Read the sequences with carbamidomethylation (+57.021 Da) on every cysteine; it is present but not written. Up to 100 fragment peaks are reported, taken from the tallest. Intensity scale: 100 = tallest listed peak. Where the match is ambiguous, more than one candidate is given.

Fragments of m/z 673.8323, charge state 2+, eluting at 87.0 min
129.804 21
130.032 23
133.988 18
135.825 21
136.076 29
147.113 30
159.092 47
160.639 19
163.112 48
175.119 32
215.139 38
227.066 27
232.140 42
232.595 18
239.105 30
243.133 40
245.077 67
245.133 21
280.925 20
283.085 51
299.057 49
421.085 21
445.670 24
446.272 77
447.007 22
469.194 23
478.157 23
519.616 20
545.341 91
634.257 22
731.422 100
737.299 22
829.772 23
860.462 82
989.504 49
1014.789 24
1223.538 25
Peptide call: EDLEEWVTIGR
Estimated probability: 99%
Other contenders: none found
Molecular formula: C59H91N15O21 | Share of listed intensity explained: 53% | Organism: Homo sapiens | Neutral mass: 1345.650 Da
Explained peaks:
m/z 159.092: immonium W
m/z 175.119: y1
m/z 215.139: int TI
m/z 227.066: b2-H2O
m/z 232.140: y2
m/z 243.133: int LE
m/z 245.077: b2
m/z 446.272: y4
m/z 469.194: b4-H2O
m/z 545.341: y5
m/z 731.422: y6
m/z 860.462: y7
m/z 989.504: y8

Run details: The biological material was derived from Homo sapiens. Sample conditions: strain: SMS-CTR; material: rhabdomyosarcoma cell line; genotype: HRAS Q61K mutant; extract: multiplexed kinase inhibitor bead enrichment. Enzyme: trypsin. Fragment spectra were generated by HCD and measured on Q Exactive HF.